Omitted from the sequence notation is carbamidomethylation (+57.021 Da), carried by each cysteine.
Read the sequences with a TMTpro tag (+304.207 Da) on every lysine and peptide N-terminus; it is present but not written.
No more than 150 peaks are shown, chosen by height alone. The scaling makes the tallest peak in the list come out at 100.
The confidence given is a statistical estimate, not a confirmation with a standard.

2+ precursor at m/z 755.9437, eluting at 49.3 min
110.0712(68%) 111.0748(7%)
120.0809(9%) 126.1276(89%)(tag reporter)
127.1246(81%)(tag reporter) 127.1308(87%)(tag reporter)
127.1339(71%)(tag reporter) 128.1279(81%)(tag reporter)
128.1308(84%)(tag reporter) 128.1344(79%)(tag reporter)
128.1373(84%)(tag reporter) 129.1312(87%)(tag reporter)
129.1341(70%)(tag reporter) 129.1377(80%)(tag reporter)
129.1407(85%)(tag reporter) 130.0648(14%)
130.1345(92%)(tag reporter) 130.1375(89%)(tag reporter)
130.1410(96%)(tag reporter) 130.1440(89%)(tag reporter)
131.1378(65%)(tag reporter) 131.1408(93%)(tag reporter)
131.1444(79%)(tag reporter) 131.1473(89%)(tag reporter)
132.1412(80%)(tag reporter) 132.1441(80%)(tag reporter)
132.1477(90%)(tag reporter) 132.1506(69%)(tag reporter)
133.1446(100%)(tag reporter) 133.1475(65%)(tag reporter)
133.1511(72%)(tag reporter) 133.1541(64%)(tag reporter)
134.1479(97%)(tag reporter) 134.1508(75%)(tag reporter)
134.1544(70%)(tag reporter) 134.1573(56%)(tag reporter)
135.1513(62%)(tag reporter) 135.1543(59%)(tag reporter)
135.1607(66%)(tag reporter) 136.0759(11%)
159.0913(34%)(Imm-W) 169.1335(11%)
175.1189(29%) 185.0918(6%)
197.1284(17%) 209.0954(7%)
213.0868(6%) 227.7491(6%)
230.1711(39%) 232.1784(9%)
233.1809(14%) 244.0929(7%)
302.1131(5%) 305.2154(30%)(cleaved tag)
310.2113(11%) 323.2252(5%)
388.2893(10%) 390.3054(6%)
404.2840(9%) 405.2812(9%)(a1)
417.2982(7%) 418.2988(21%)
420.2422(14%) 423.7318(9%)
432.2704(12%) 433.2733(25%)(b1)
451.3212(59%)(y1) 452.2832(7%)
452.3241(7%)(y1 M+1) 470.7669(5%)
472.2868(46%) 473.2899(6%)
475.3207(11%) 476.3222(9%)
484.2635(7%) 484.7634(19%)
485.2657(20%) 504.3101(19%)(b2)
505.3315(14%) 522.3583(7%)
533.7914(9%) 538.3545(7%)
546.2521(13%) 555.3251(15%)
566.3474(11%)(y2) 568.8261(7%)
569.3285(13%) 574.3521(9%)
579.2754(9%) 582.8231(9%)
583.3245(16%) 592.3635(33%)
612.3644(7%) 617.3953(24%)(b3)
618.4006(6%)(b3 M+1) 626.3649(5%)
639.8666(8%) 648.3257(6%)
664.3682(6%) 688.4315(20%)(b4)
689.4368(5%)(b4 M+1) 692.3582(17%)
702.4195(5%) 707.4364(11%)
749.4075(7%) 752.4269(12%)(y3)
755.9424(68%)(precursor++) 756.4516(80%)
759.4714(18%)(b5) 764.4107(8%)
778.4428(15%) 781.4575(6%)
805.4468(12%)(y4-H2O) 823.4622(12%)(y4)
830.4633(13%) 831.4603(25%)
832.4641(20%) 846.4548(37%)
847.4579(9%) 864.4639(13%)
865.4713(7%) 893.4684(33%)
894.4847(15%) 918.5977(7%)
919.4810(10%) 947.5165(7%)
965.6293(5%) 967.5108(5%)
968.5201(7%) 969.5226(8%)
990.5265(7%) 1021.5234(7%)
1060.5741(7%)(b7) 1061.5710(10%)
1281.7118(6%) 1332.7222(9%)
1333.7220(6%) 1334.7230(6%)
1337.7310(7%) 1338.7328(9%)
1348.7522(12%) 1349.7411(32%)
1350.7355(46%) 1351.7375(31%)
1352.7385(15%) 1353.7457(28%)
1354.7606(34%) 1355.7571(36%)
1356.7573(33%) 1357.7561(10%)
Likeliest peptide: QALAAWDK, probability 90%
Mods: only the fixed ones; Precursor error: -4.8 ppm; Source protein: Centrosome-associated protein 350 (CEP350, Q5VT06); Position in protein: 1895-1902; Species: Homo sapiens; Neutral mass: 1509.873 Da; Stretches of unproven order: none

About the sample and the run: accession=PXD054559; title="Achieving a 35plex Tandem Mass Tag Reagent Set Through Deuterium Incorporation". The sample was obtained from Homo sapiens. The sample: material: cells. The digestion used trypsin. Fragmentation type: HCD.